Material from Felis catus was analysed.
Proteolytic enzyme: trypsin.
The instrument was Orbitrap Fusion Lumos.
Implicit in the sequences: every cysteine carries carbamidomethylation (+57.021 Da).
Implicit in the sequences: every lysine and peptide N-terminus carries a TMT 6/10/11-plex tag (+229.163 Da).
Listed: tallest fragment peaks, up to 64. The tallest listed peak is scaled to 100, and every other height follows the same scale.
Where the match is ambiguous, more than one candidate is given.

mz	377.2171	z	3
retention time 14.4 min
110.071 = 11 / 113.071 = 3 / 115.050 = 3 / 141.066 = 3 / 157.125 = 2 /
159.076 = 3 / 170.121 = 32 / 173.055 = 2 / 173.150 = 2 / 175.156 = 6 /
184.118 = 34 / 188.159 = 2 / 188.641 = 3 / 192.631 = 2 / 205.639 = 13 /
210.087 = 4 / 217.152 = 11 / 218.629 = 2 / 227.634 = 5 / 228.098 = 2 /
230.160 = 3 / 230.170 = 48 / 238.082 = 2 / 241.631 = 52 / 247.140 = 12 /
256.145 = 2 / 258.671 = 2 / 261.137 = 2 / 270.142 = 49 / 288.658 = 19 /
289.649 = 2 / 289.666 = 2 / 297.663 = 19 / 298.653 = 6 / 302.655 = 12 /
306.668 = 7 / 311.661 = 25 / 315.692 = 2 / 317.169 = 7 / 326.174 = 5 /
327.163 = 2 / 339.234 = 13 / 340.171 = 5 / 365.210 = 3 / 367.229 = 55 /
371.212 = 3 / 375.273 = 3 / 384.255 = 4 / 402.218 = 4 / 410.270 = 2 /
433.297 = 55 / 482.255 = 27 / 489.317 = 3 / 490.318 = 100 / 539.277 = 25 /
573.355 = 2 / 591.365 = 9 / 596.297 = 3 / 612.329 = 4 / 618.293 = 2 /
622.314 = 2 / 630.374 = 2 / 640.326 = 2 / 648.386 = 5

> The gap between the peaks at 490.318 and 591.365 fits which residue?
The separation is 101.047, consistent with threonine (T) at residue mass 101.048.

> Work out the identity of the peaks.
- imm. H, 110.071
- internal-GG, 115.050
- internal-GT-H2O, 141.066
- internal-GT, 159.076
- internal-N(+0.98)G, 173.055
- b1^2, 184.118
- y1^2, 188.641
- y2^2, 217.152
- cleaved tag, 230.170
- b2^2, 241.631
- b3-H2O^2, 261.137
- b3^2, 270.142
- b4-H2O^2, 311.661
- y5-H2O^2, 315.692
- a1, 339.234
- b5-H2O^2, 340.171
- b1, 367.229
- p-H2O^3, 371.212
- y2, 433.297
- b2, 482.255
- y3, 490.318
- b3, 539.277
- y4-H2O, 573.355
- y4, 591.365
- a4, 612.329
- b4-H2O, 622.314
- y5-H2O, 630.374
- b4, 640.326
- y5, 648.386

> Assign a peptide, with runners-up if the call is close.
HN(+0.98)GTGGK (98%)

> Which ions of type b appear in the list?
b1, b2, b3 and b4.

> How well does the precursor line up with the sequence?
That is an error of +0.1 ppm, since the calculated m/z is 377.2170.

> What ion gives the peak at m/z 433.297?
For m/z 433.297, the assignment is y2: the last 2 residues (GK), charge 1+.